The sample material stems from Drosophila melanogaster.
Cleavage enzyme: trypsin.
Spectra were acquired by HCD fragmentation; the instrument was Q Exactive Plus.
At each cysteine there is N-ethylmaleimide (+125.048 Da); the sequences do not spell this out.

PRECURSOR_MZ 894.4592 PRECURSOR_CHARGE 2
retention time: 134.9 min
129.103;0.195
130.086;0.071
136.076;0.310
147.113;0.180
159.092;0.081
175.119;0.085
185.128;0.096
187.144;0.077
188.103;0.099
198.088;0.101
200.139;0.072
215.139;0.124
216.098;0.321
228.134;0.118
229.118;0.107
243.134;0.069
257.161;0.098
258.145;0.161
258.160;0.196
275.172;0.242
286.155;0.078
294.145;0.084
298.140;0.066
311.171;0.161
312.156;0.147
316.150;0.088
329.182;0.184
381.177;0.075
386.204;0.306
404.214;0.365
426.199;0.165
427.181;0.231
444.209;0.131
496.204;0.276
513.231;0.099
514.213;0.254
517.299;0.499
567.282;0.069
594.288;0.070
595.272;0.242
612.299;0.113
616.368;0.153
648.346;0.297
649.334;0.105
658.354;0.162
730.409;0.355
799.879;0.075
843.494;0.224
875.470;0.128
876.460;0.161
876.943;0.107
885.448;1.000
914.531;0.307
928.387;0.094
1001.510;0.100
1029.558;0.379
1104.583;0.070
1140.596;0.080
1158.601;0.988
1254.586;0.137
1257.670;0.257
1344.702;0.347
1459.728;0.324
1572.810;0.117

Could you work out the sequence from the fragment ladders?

The precursor's neutral mass is 1786.904 Da, given m/z 894.4592 and charge 2+.

Start at 19.018 (water plus a proton) and follow the y series from the C-terminus:
y1 147.113: +128.095 = K
y2 275.172: +128.059 = Q
y3 404.214: +129.042 = E
y4 517.299: +113.085 = L/I
y5 616.368: +99.069 = V
y6 730.409: +114.041 = N
y7 843.494: +113.085 = L/I
y8 914.531: +71.037 = A
y9 1029.558: +115.027 = D
y10 1158.601: +129.043 = E
y11 1257.670: +99.069 = V
y12 1344.702: +87.032 = S
y13 1459.728: +115.026 = D
y14 1572.810: +113.082 = L/I
From the final y ion to the full peptide (MH+): 215.10 = a gap that fits N + T, or Q + S (order open)

Here is the b series, read from the N-terminus and starting from a proton (1.007):
b2 216.098: +215.091 = a gap that fits N + T, or Q + S (order open)
b3 329.182: +113.084 = L/I
b4 444.209: +115.027 = D

Sequence with mass gaps: (215.091 Da)LDSVEDALNVLEQK. L stands for leucine or isoleucine, which have the same mass.

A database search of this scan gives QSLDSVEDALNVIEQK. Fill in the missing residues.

- QS: calculated 215.091, observed 215.091
Total: 1786.895 Da calculated, 1786.904 Da from the precursor.

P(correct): 0.99
Fragment assignments: [(129.103, "y1-H2O"), (130.086, "y1-NH3"), (147.113, "y1"), (185.128, "internal AL"), (188.103, "a2"), (198.088, "b2-H2O"), (200.139, "internal LN-CO"), (215.139, "internal IE-CO"), (216.098, "b2"), (228.134, "internal LN"), (229.118, "internal LD"), (243.134, "internal IE"), (257.161, "y2-H2O"), (258.145, "y2-NH3"), (275.172, "y2"), (298.140, "internal SLD-H2O"), (311.171, "b3-H2O"), (312.156, "b3-NH3"), (316.150, "internal SLD"), (329.182, "b3"), (386.204, "y3-H2O"), (404.214, "y3"), (426.199, "b4-H2O"), (427.181, "b4-NH3"), (444.209, "b4"), (513.231, "b5-H2O"), (514.213, "b5-NH3"), (517.299, "y4"), (612.299, "b6-H2O"), (616.368, "y5"), (730.409, "y6"), (843.494, "y7"), (885.448, "parent-H2O++"), (914.531, "y8"), (928.387, "b9-NH3"), (1029.558, "y9"), (1140.596, "y10-H2O"), (1158.601, "y10"), (1254.586, "b12-NH3"), (1257.670, "y11"), (1344.702, "y12"), (1459.728, "y13"), (1572.810, "y14")]